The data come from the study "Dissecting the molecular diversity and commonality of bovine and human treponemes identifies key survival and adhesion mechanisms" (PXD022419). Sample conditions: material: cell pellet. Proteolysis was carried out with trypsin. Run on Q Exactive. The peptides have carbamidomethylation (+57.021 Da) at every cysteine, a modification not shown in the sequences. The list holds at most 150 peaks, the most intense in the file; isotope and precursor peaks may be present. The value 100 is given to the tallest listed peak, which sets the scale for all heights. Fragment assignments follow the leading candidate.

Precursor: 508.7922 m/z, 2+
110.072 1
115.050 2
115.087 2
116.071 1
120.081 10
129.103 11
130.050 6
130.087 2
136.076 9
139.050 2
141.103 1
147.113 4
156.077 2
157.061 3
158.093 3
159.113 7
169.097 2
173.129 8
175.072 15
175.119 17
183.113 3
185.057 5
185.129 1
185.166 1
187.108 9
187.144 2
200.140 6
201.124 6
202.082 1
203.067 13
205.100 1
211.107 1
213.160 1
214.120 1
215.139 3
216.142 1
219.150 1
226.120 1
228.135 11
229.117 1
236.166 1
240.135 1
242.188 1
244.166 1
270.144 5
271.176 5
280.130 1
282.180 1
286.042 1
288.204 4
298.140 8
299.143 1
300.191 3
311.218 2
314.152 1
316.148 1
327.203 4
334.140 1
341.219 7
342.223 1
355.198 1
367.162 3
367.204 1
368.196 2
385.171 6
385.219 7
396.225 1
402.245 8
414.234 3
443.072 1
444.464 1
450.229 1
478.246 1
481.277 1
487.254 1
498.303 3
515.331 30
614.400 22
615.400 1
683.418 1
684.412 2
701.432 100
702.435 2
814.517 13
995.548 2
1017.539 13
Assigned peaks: 158.093 = y1-NH3, 159.113 = int SV-CO, 169.097 = int SV-H2O, 173.129 = int SI-CO, 175.072 = a2, 175.119 = y1, 183.113 = int SI-H2O, 185.057 = b2-H2O, 185.166 = int VL-CO, 187.108 = int SV, 200.140 = int LN-CO, 201.124 = int SI, 203.067 = b2, 213.160 = int VL, 228.135 = int LN, 271.176 = y2-NH3, 282.180 = int ISV-H2O, 288.204 = y2, 298.140 = b3-H2O, 299.143 = b3-H2O M+1, 300.191 = int ISV, 316.148 = b3, 327.203 = int VLN, 341.219 = int LNI, 342.223 = int LNI M+1, 385.171 = b4-H2O, 385.219 = y3-NH3, 402.245 = y3, 414.234 = int SVLN, 498.303 = y4-NH3, 515.331 = y4, 614.400 = y5, 615.400 = y5 M+1, 683.418 = y6-H2O, 684.412 = y6-NH3, 701.432 = y6, 702.435 = y6 M+1, 814.517 = y7
First choice: DSISVLNIR
ID confidence: confident
Molecular formula: C43H77N13O15; Explained intensity: 75%; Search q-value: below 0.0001; Protein match: Flagellar M-ring protein (fliF, A0A0B7GQF1); Stretches of unproven order: D1-S2